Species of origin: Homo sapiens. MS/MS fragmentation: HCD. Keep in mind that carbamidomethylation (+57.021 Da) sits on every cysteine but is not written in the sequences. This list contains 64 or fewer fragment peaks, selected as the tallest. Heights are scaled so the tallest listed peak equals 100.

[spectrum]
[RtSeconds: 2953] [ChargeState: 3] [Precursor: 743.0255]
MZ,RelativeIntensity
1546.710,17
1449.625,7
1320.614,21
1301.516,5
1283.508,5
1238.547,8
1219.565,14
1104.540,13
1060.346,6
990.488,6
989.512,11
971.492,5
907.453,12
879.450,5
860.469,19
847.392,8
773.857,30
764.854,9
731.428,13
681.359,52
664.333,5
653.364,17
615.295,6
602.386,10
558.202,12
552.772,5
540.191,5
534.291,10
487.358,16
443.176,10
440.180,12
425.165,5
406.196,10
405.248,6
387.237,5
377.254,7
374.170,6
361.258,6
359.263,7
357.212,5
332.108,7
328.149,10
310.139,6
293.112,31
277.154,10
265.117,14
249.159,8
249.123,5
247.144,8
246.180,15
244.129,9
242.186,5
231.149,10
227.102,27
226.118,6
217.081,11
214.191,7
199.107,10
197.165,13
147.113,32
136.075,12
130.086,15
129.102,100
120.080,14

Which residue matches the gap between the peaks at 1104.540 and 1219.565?
The observed gap, 115.025, agrees with the residue mass of aspartate (D), 115.027.

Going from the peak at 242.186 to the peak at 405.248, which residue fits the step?
The spacing of 163.062 matches tyrosine (Y), whose residue mass is 163.063.

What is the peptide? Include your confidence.
KIYEFPETDDEEEN[+0.9840]KLVK
Match confidence: 99%
Other possibilities: n/a

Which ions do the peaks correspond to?
147.113 is y1 +K | 246.180 is y2 +V | 359.263 is y3 +L | 487.358 is y4 +K | 602.386 is y5 +N[+0.9840] | 731.428 is y6 +E | 860.469 is y7 +E | 989.512 is y8 +E | 1104.540 is y9 +D | 552.772 is y9++ | 1219.565 is y10 +D | 1320.614 is y11 +T | 1546.710 is y13 +PE | 773.857 is y13++ | 847.392 is y14++ +F | 242.186 is b2 +KI | 405.248 is b3 +Y | 534.291 is b4 +E | 681.359 is b5 +F | 907.453 is b7 +PE | 1238.547 is b10 +TDD | 129.102 is y1-H2O | 130.086 is y1-NH3 | 357.212 is y6-H2O++ | 764.854 is y13-H2O++ | 387.237 is b3-H2O | 664.333 is b5-NH3 | 990.488 is b8-H2O | 214.191 is a2 | 377.254 is a3 | 653.364 is a5 | 199.107 is int(PE-CO) | 217.081 is int(TD) | 227.102 is int(PE) | 244.129 is int(N[+0.9840]K) | 249.159 is int(IY-CO) | 265.117 is int(YE-CO) | 277.154 is int(IY) | 293.112 is int(YE) | 310.139 is int(PET-H2O) | 328.149 is int(PET) | 332.108 is int(TDD) | 374.170 is int(EFP) | 406.196 is int(IYE) | 440.180 is int(YEF) | 443.176 is int(PETD) | 558.202 is int(PETDD) | 120.080 is F immonium | 136.075 is Y immonium

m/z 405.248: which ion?
What appears at m/z 405.248 is b3, namely the first 3 residues (KIY), charge 1+.

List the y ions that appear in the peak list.
y1, y2, y3, y4, y5, y6, y7, y8, y9, y10, y11, y13 and y14.

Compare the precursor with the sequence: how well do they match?
Error -1.5 ppm vs. calculated m/z 743.0266.